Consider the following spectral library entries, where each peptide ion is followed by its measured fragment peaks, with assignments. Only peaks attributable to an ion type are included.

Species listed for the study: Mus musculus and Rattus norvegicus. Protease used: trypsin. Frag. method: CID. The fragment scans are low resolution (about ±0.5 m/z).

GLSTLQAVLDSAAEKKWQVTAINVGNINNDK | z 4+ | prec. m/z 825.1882
490.30  11 y4
603.44  5 y5
717.36  9 y6
718.40  4 y6 isotope
757.41  4 y7-NH3
774.38  70 y7
775.38  25 y7 isotope
873.57  7 y8
876.61  9 y24 3+
900.47  15 b17 2+ or y25 3+
937.29  42 b27 3+
943.30  54 y26 3+
964.06  5 b18 2+
987.42  17 y9
988.47  6 y9 isotope
1013.35  10 b19 2+ or b29 3+
1014.63  26 y28 3+
1043.64  100 y29 3+
1071.53  5 y19 2+
Certainty: 99%

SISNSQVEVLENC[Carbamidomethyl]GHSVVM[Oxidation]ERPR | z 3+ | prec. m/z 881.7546
495.38  3 y8 2+
672.41  7 y11 2+
729.50  12 y12 2+
748.29  8 y19 3+
793.84  21 y13 2+
803.62  3 y6
815.28  42 y21 3+
841.87  10 y14-NH3 2+ or y14-H2O 2+
845.21  3 b8
850.69  46 y14 2+
900.17  29 y15 2+
955.73  13 y16-H2O 2+
964.70  80 y16 2+
1014.25  63 y17 2+
1069.31  12 y18-H2O 2+
1078.26  26 y18 2+
1121.86  31 y19 2+
1178.97  23 y20 2+
1213.56  11 y21-NH3 2+ or y21-H2O 2+
1222.34  100 y21 2+
Certainty: 99%

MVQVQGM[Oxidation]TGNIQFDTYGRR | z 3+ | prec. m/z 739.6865
359.14  12 b3
586.30  3 b5
663.96  13 y11 2+
714.35  9 y12 2+
787.93  7 y13 2+
790.44  2 b7
816.49  100 y14 2+
871.79  24 y15-H2O 2+ or y15-NH3 2+
880.48  75 y15 2+
930.06  68 y16 2+
985.39  14 y17-H2O 2+ or y17-NH3 2+
994.10  43 y17 2+
1043.67  4 y18 2+
Certainty: 99%

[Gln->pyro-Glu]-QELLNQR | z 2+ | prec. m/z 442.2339
303.14  20 y2
322.23  22 y5 2+
326.09  10 a3
354.12  39 b3
400.20  16 y3-NH3
401.32  4 y3-NH3 isotope
417.22  100 y3
467.25  45 b4
530.24  28 y4
531.25  5 y4 isotope
581.31  11 b5
643.36  4 y5
Certainty: 95%